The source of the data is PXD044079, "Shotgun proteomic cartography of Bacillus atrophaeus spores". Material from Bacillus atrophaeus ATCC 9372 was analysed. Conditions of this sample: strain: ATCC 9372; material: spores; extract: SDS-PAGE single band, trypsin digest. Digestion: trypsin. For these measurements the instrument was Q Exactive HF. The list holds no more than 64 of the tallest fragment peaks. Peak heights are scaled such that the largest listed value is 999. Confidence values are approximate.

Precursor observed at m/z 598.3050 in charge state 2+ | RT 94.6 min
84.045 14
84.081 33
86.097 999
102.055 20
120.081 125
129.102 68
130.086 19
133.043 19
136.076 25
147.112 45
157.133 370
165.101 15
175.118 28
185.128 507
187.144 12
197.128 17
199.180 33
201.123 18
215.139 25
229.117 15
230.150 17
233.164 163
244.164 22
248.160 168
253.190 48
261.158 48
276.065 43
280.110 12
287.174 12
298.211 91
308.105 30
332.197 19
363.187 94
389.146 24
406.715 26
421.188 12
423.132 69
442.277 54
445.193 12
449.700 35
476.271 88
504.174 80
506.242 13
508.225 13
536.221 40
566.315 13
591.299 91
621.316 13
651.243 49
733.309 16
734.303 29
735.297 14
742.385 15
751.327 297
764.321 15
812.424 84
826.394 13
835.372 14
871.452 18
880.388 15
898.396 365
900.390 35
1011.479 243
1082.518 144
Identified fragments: 147.112 -> y1; 248.160 -> y2; 363.187 -> y3; 476.271 -> y4; 591.299 -> y5; 751.327 -> y6; 898.396 -> y7; 449.700 -> y7(2+); 1011.479 -> y8; 506.242 -> y8(2+); 1082.518 -> y9; 185.128 -> b2; 298.211 -> b3; 129.102 -> y1-H2O; 130.086 -> y1-NH3; 230.150 -> y2-H2O; 734.303 -> y6-NH3; 880.388 -> y7-H2O; 157.133 -> a2; 201.123 -> internal DI-CO; 229.117 -> internal DI; 233.164 -> internal LF-CO; 261.158 -> internal LF; 276.065 -> internal C(cam)D; 280.110 -> internal FC(cam)-CO; 308.105 -> internal FC(cam); 332.197 -> internal ALF; 389.146 -> internal C(cam)DI; 421.188 -> internal LFC(cam); 423.132 -> internal FC(cam)D; 445.193 -> internal DIDT; 504.174 -> internal C(cam)DID; 84.081 -> imm. K-NH3; 86.097 -> imm. L/I; 120.081 -> imm. F; 133.043 -> imm. C(cam)
What it could be:
1) IALFC(cam)DIDTK [very strong]
PTMs: carbamidomethylation on C5
Chemical formula: C53H86N12O17S
Precursor mass error: -0.0 ppm
Backbone bonds with an ion: 9 of 9
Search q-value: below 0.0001
From protein: CTP synthase (pyrG, A0ABN3ZDM4)
Neutral mass: 1194.595 Da
Stretches of unproven order: none